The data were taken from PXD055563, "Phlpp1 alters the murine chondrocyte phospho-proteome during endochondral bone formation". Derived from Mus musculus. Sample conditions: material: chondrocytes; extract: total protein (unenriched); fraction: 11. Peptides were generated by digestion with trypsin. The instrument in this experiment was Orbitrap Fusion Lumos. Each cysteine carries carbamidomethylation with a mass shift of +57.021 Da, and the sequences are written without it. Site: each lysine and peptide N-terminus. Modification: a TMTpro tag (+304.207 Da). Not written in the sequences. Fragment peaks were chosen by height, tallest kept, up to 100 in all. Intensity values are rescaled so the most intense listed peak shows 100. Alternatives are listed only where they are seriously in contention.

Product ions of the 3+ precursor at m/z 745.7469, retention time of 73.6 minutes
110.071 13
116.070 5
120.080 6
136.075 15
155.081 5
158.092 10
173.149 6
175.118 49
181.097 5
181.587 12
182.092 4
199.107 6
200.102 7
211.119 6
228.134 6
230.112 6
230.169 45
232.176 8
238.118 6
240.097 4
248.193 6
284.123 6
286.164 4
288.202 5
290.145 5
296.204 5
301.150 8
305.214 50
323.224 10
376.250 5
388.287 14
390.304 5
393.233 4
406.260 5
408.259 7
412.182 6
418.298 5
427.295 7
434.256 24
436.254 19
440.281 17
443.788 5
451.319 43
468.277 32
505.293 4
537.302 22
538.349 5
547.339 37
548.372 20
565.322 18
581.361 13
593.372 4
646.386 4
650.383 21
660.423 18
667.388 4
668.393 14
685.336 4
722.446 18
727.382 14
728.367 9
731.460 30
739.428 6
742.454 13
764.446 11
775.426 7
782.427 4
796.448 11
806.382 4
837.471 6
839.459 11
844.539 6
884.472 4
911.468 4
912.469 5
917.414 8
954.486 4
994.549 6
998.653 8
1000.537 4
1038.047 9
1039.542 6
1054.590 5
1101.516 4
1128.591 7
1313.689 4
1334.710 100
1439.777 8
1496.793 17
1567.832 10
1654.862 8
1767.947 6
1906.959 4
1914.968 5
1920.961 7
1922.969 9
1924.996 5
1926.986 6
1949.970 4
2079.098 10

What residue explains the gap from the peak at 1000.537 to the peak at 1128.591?
The gap amounts to 128.054; the matching residue is glutamine (Q) at residue mass 128.059.

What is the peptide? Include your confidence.
* YLSAGPTLQYDKDR (99%)

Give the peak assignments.
whole tag at 305.214, y1 at 175.118, b1 at 468.277, b3-H2O at 650.383, y3 at 722.446, y10 at 1496.793, a1 at 440.281, Imm-Y at 136.075, b3 at 668.393, b2 at 581.361, b5 at 796.448, internal QYDK at 839.459, y11 at 1567.832, y1-NH3 at 158.092, y12 at 1654.862, y9 at 1439.777, y6 at 1128.591, y4 at 837.471, y13 at 1767.947, b7 at 994.549, b4 at 739.428, y2 at 290.145, y13++ at 884.472, y5 at 1000.537

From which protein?
Vang-like protein 1 (Vangl1, Q80Z96), residues 446 to 459.

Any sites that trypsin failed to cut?
The number of missed sites is 1: after K12.

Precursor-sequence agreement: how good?
The error is -0.2 ppm, given a calculated m/z of 745.7470.

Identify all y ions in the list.
y1, y2, y3, y4, y5, y6, y9, y10, y11, y12 and y13.